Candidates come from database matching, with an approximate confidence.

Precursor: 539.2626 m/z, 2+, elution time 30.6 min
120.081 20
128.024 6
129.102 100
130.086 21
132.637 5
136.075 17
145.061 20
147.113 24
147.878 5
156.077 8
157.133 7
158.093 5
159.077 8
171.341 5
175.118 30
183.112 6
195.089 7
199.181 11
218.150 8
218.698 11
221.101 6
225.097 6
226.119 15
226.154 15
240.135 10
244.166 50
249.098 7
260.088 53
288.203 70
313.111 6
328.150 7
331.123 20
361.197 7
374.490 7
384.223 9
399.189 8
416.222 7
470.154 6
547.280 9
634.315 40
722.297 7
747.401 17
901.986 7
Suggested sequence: SGDAISSGDLR (prob. 99%)
Mods: none
Chemical formula: C42H72N14O19
Share of listed intensity explained: 38%
Bonds covered: 7 of 10
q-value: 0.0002
Measured neutral mass: 1076.511 Da
Order not fixed by the main ion series: S1-G2, S7-D9
Peaks accounted for:
120.081 20 ?
128.024 6 ?
129.102 100 ?
130.086 21 ?
132.637 5 ?
136.075 17 ?
145.061 20 b2
147.113 24 ?
147.878 5 ?
156.077 8 ?
157.133 7 ?
158.093 5 y1-NH3
159.077 8 ?
171.341 5 ?
175.118 30 y1
183.112 6 ?
195.089 7 ?
199.181 11 ?
218.150 8 ?
218.698 11 ?
221.101 6 ?
225.097 6 ?
226.119 15 ?
226.154 15 ?
240.135 10 ?
244.166 50 ?
249.098 7 ?
260.088 53 b3
288.203 70 y2
313.111 6 b4-H2O
328.150 7 ?
331.123 20 b4
361.197 7 ?
374.490 7 ?
384.223 9 ?
399.189 8 ?
416.222 7 ?
470.154 6 ?
547.280 9 y5
634.315 40 y6
722.297 7 ?
747.401 17 y7
901.986 7 ?

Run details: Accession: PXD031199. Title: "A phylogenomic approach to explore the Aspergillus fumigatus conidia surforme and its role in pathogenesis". Conditions of this sample: material: conidial surface peptides (trypsin shaving); medium: potato dextrose agar. Cleaved with trypsin. Spectra were acquired on Q Exactive HF.